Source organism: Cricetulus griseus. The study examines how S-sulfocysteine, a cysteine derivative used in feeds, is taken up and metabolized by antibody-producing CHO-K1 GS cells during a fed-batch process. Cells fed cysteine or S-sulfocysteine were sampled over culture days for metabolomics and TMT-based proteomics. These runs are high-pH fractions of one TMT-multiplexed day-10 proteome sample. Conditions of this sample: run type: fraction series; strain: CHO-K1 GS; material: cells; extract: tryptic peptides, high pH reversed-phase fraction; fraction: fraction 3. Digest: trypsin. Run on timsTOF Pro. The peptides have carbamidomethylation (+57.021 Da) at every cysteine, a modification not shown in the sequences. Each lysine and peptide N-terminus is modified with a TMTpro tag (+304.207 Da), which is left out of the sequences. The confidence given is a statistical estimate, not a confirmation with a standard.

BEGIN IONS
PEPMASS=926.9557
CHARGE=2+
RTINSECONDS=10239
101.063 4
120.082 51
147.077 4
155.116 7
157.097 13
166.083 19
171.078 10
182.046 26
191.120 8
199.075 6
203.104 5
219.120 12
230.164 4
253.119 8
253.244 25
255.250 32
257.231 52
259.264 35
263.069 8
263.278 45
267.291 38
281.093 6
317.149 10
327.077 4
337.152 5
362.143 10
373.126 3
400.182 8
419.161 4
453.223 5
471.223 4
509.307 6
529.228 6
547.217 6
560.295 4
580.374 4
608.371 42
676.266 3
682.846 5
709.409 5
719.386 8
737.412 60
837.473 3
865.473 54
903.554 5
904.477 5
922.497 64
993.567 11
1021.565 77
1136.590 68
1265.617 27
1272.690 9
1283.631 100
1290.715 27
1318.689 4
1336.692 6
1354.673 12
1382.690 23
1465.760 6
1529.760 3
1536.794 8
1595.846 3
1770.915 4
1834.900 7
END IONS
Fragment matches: 1283.631 = b(9), 1021.565 = b(7), 1136.590 = b(8), 922.497 = b(6), 737.412 = b(4), 865.473 = b(5), 120.082 = Imm-F, 608.371 = b(3), 1265.617 = b(9)-18, 1382.690 = b(10), 166.083 = y(1), 157.097 = internal GV, 993.567 = a(7), 253.119 = y(2), 1536.794 = b(12)-64, 400.182 = internal QGVD, 263.069 = internal DM(ox), 1465.760 = b(11)-64, 509.307 = b(2), 904.477 = b(6)-18, 419.161 = internal GVDM(ox), 471.223 = y(4), 580.374 = a(3), 1318.689 = b(10)-64, 837.473 = a(5), 1529.760 = b(11)
Likeliest peptide: FGVEQGVDM(ox)VFASF
Posterior probability: 99%
Calculated mass: 1851.9038 Da; Cleavages seen: 12 of 13; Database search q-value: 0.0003; Termini: one end was not made by the enzyme; Residues the ladder does not order: F1-G2